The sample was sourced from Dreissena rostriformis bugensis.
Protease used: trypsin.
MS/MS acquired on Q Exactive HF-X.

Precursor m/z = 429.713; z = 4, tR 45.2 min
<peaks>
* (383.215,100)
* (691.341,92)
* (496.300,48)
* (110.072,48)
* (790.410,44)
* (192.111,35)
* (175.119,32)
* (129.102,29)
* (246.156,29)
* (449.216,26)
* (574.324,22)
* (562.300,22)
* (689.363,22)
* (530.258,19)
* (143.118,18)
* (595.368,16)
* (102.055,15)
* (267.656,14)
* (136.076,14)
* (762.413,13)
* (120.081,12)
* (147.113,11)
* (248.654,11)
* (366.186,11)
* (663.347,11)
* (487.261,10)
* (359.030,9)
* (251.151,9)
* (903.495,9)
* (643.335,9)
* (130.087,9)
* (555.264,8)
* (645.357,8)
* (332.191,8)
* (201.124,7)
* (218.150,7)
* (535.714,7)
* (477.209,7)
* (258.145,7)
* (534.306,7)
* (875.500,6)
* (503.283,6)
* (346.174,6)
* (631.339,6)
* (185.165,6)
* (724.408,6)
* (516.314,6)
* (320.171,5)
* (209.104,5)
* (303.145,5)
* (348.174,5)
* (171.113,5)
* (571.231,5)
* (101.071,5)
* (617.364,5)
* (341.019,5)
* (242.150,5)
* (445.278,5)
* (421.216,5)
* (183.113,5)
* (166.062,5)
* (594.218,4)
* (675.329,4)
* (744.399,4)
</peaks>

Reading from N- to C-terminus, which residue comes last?
Lysine [K].

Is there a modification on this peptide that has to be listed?
No modifications to list.

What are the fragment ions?
imm(Q) at 101.071; imm(E) at 102.055; imm(H) at 110.072; y1-H2O at 129.102; y1-NH3 at 130.087; y1 at 147.113; y2-NH3 at 201.124; y2 at 218.150; b2 at 242.150; y3 at 332.191; y4 at 445.278; y5 at 516.314; y10²⁺ at 555.264; y6 at 631.339

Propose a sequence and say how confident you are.
LQDIHPDHEDAINAK
Estimated confidence: 0.99